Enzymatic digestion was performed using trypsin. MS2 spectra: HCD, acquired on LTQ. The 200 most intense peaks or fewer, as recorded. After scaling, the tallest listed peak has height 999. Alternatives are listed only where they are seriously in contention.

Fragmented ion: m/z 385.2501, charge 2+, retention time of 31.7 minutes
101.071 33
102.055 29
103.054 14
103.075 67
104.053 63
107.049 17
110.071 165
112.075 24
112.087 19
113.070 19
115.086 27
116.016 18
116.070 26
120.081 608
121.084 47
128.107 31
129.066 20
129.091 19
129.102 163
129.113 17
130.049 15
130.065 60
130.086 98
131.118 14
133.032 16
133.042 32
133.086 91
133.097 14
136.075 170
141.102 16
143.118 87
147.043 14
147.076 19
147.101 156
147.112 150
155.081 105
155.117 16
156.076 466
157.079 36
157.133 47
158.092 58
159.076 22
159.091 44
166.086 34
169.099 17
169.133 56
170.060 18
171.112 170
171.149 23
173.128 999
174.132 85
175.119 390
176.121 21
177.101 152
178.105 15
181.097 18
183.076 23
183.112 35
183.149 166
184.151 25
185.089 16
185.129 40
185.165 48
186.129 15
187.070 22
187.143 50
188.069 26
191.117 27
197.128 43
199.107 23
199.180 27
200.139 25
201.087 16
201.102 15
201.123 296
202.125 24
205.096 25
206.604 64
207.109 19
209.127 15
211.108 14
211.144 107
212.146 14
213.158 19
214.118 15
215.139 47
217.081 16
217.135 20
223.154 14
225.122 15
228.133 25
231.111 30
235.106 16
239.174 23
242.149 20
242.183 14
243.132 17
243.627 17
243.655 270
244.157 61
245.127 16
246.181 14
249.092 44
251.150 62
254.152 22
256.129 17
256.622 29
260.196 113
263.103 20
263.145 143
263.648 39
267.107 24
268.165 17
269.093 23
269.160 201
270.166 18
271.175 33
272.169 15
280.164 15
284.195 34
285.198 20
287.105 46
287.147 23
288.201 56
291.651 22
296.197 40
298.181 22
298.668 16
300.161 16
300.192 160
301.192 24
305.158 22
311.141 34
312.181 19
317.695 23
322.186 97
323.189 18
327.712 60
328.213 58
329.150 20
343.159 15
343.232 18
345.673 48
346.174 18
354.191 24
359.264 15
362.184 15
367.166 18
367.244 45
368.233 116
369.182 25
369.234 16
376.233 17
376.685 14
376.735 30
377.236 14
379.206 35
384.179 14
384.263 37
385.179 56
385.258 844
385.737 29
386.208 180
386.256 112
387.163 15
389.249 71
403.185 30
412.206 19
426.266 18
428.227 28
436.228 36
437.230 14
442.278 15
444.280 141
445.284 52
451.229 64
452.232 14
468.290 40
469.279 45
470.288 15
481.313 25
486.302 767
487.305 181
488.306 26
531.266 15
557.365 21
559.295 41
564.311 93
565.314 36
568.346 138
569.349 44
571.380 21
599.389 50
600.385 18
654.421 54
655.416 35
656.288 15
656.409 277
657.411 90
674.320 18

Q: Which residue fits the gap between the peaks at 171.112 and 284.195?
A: The gap is 113.083, which matches leucine or isoleucine (L/I), residue mass 113.084.

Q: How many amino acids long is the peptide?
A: Residue count: 7.

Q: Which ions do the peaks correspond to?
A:
- y1, 175.119
- y2, 288.201
- y3, 389.249
- y4, 486.302
- y4^2, 243.655
- y5, 599.389
- y5^2, 300.192
- y6, 656.409
- b2, 171.112
- b3, 284.195
- y1-17, 158.092
- y2-17, 271.175
- y4-18, 468.290
- y4-17, 469.279
- a2, 143.118
- prec-17^2, 376.735
- internal-GLP, 268.165
- R-17 immonium, 112.087
- R immonium, 129.113
- y1 13C, 176.121
- y4^2 13C, 244.157
- prec-17^2 13C, 377.236
- y4 13C, 487.305
- y4 13C2, 488.306
- y6 13C, 657.411

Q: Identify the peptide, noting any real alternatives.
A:
1) LGLPTIR: fairly high
2) GLLPNKK: very low
The evidence is split between these peptides.